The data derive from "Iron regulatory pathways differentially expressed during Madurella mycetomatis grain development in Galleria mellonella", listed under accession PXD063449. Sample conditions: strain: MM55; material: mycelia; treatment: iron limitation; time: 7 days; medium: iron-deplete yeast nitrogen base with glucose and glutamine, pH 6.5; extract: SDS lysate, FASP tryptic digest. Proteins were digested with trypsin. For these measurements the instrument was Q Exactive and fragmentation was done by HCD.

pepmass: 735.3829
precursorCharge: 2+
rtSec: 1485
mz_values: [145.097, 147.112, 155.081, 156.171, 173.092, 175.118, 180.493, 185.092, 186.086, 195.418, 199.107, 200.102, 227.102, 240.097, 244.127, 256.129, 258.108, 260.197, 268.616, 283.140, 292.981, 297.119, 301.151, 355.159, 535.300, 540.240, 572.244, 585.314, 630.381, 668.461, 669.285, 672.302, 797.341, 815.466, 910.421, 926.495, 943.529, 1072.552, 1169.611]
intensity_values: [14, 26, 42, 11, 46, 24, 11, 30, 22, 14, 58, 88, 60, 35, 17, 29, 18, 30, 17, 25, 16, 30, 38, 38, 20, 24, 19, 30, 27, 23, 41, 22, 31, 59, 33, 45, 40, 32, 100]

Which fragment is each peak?
1169.611: y10; 200.102: b3; 227.102: internal PE; 815.466: y7; 199.107: internal TP; 173.092: internal AT; 926.495: y8-17; 155.081: internal AT-18; 669.285: internal PEQGQE; 943.529: y8; 301.151: b4; 355.159: internal PEQ; 240.097: internal EQ-18; 1072.552: y9; 585.314: y10(2+); 260.197: y2; 630.381: y5; 147.112: y1; 283.140: b4-18; 540.240: internal PEQGQ; 186.086: internal QG; 258.108: internal EQ; 244.127: internal AAT; 145.097: internal AT-28

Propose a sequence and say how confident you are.
GAATPEQGQEQLIK [99%]

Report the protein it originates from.
Transcription factor hoxa13 (MMYC01_201822, A0A175WFH4), residues 467 to 480.